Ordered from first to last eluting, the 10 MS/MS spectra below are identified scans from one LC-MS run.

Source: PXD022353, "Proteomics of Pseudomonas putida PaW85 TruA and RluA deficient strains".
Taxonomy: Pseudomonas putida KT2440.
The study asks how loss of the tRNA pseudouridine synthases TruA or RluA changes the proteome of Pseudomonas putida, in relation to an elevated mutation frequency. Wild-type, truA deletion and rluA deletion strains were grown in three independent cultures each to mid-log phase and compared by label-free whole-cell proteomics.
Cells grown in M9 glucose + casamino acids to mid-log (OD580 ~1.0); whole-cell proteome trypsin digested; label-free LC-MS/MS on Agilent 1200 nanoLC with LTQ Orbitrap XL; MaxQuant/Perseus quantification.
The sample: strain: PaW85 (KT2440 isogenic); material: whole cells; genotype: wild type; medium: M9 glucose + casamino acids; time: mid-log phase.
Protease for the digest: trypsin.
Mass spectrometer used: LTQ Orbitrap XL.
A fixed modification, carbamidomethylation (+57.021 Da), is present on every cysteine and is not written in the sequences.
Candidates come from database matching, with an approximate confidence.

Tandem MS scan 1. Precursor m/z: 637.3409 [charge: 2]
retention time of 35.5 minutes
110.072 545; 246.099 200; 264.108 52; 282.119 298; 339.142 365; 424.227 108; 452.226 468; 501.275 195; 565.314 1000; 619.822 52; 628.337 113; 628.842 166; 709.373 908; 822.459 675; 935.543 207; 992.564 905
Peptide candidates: {"GSHGLIAHTQPR": "probable"}
Mass error: -1.2 ppm | Cleavages seen: 5 of 11 | Protein match: RNA helicase (hrpA, Q88EC0) | Protein positions: 113-124
Marked peaks:
b6+	565.314
y6+	709.373
y9+	992.564
y7+	822.459
H immonium	110.072
b5+	452.226
b4+	339.142
b3+	282.119
y8+	935.543
y4+	501.275
p-H2O++ iso1	628.842
p-H2O++	628.337
a5+	424.227
b3-H2O+	264.108

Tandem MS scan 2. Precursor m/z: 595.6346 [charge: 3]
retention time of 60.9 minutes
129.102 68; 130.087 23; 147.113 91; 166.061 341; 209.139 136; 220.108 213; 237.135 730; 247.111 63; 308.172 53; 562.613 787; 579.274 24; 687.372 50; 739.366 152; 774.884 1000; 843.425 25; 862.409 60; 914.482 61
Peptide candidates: {"VHAETFREQPLSNEK": "probable"}
Mass error: -1.9 ppm | Cleavages seen: 5 of 14 | Protein match: Glutamate--cysteine ligase (gshA, Q88R90) | Protein positions: 469-483
Marked peaks:
y13++	774.884
y14+++	562.613
b2+	237.135
y12++	739.366
a2+	209.139
y1+	147.113
y1-H2O+	129.102
b3+	308.172
y6+	687.372
y14++	843.425
y1-NH3+	130.087

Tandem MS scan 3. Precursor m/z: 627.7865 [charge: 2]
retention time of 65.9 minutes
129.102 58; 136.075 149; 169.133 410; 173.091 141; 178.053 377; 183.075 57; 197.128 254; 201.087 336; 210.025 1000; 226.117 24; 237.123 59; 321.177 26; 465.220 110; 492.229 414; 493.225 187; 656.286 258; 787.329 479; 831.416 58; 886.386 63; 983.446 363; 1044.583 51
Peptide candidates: {"EAAPVMYGDSSK": "secure"}
Mass error: -1.1 ppm | Cleavages seen: 6 of 11 | Protein match: Polysaccharide biosynthesis protein (wbpM, Q88LX2) | Protein positions: 478-489
Marked peaks:
y7+	787.329
y9++	492.229
int. PV-CO	169.133
y9+	983.446
b2+	201.087
y6+	656.286
int. PV	197.128
y5+	493.225
Y immonium	136.075
a2+	173.091
y1-H2O+	129.102
b2-H2O+	183.075
y3+	321.177

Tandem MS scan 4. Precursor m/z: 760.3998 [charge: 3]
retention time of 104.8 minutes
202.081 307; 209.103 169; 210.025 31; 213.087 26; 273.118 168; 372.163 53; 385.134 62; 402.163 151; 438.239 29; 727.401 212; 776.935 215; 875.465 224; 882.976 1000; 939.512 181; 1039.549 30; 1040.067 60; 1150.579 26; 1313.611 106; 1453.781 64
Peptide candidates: {"SNAELPDVPTKEVQRPELEK": "probable"}
Mass error: -1.3 ppm | Cleavages seen: 6 of 19 | Protein match: Flagellin FlaG (PP_4377, Q88ES6) | Protein positions: 28-47
Marked peaks:
y15++	882.976
b2+	202.081
y13++	776.935
y12++	727.401
y16++	939.512
b3+	273.118
b4+	402.163
y12+	1453.781
b4-NH3+	385.134
y18++	1039.549
int. PD	213.087

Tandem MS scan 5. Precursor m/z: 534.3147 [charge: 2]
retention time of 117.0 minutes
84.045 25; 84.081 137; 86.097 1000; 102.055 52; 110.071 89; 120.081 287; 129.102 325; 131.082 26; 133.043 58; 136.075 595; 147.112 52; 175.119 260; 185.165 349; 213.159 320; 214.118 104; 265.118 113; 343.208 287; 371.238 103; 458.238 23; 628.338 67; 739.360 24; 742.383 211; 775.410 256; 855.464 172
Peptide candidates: {"VLLNGIDPAR": "secure"}
Mass error: +1.3 ppm | Cleavages seen: 6 of 9 | Protein match: LolC (lolC, Q88KY5) | Protein positions: 112-121
Marked peaks:
L/I immonium	86.097
a2+	185.165
b2+	213.159
y3+	343.208
y1+	175.119
y7+	742.383
y8+	855.464
y6+	628.338
y4+	458.238

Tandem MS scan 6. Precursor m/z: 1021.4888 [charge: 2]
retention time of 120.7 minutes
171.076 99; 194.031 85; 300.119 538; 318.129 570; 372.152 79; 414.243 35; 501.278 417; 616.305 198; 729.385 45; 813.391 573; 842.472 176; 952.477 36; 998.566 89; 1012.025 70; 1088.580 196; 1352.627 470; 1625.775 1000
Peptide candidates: {"STEVPEDNGDGVLIDSPAAR": "probable"}
Mass error: +1.5 ppm | Cleavages seen: 8 of 19 | Protein match: Lipoprotein (PP_1498, Q88MS1) | Protein positions: 138-157
Marked peaks:
y16+	1625.775
y16++	813.391
b3+	318.129
b3-H2O+	300.119
y5+	501.278
y6+	616.305
y8+	842.472
b2-H2O+	171.076
y10+	998.566
y7+	729.385
y4+	414.243

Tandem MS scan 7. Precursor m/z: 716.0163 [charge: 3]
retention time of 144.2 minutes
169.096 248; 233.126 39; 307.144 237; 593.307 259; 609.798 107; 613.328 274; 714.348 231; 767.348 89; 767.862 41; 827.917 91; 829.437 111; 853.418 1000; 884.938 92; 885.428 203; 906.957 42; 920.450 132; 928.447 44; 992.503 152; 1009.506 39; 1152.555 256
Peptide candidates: {"LRLDDWELRDDVQNACK": "probable"}
Mass error: -0.1 ppm | Cleavages seen: 6 of 16 | Protein match: Enoyl-[acyl-carrier-protein] reductase [NADH] (fabV, Q88E33) | Protein positions: 335-351
Marked peaks:
b5+	613.328
y2+	307.144
b11++	714.348
b15++	920.450
y10++	609.798
b14++	884.938
b13++	827.917
y12++	767.348
b7+	928.447

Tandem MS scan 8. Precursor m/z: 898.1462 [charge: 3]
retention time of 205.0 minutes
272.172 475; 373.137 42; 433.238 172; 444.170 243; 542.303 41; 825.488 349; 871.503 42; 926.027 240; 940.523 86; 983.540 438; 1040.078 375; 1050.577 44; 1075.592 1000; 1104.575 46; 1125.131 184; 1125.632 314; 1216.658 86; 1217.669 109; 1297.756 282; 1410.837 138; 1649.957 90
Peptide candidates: {"GAEDAVALDSNPAAIANLKNNLEILR": "probable"}
Mass error: -0.9 ppm | Cleavages seen: 10 of 25 | Protein match: Ribosomal RNA small subunit methyltransferase D (PP_5114, Q88CR6) | Protein positions: 83-108
Marked peaks:
y20++	1075.592
y18++	983.540
y19++	1040.078
y15++	825.488
y21++ iso1	1125.632
y11+	1297.756
b5+	444.170
y17++	926.027
y21++	1125.131
y12+	1410.837
y15+	1649.957
b4+	373.137
y7+	871.503

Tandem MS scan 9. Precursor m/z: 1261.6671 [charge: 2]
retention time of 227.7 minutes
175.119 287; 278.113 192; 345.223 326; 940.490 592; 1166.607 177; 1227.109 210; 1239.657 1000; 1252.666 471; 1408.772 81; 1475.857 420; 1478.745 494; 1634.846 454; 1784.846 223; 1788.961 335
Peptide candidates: {"SVFTPVTRPELETFLAPYELGR": "probable"}
Mass error: -0.8 ppm | Cleavages seen: 6 of 21 | Protein match: Homoserine kinase (thrB, Q88RK8) | Protein positions: 2-23
Marked peaks:
p-H2O++	1252.666
y14+	1634.846
b16+	1788.961
y3+	345.223
y1+	175.119
y10+	1166.607
y12+	1408.772

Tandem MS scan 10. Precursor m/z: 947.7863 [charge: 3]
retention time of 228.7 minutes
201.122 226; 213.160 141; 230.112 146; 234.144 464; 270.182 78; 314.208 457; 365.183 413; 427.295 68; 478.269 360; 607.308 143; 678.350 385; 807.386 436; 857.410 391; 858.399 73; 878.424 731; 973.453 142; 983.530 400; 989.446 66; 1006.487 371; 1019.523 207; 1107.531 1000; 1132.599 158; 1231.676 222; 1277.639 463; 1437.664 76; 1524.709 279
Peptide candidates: {"LVGM[Oxidation]GASVDELTQSCGLTQAEAELMSK": "probable"}
Mass error: +4.5 ppm | Cleavages seen: 14 of 26
Marked peaks:
y10+	1107.531
y8+	878.424
y2+	234.144
y12+	1277.639
y7+	807.386
y3+	365.183
y6+	678.350
y9+	1006.487
y4+	478.269
y14+	1524.709
int. TQ	230.112
y5+	607.308
b2+	213.160
b3+	270.182
y13+	1437.664
y9-NH3+	989.446